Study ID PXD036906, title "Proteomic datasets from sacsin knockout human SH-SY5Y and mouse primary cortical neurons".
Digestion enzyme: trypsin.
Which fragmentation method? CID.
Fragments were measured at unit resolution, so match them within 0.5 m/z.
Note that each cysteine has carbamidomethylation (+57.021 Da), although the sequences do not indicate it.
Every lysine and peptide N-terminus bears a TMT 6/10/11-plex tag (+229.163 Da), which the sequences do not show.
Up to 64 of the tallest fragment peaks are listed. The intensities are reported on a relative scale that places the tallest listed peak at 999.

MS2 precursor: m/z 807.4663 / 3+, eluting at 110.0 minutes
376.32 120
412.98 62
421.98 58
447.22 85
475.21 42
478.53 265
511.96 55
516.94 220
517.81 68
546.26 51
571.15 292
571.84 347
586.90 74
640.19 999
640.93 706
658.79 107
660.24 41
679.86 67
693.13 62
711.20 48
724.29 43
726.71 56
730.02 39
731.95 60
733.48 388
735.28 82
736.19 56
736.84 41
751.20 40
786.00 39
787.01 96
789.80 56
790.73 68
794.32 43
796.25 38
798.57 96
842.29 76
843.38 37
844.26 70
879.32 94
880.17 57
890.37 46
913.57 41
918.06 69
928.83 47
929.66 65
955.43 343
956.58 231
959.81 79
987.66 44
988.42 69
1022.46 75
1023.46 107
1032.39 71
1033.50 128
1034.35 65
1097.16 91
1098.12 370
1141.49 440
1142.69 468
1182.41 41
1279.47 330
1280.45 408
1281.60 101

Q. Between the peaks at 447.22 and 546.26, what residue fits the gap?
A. The gap equals 99.04 and corresponds to valine (V), which has a residue mass of 99.07.

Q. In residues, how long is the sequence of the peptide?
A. 17 residues.

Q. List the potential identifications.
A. LATLTLLWPCPMTFVAK
Match probability: 0.99
Other possibilities: none

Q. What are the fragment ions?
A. 640.19 (y9 2+), 1141.49 (b8), 733.48 (y10 2+), 571.84 (b8 2+), 955.43 (b7), 1279.47 (y9), 956.58 (b7 isotope), 376.32 (y1), 1023.46 (b16 2+), 447.22 (y2), 842.29 (b6), 1022.46 (y7), 693.13 (y4), 789.80 (y11 2+), 546.26 (y3), 711.20 (b5-H2O), 794.32 (y5), 1182.41 (y8), 843.38 (b6 isotope)

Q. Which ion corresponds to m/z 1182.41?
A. m/z 1182.41 corresponds to y8, i.e. the last 8 residues (CPMTFVAK), charge 1+.

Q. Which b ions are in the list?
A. b6, b7, b8 and b16.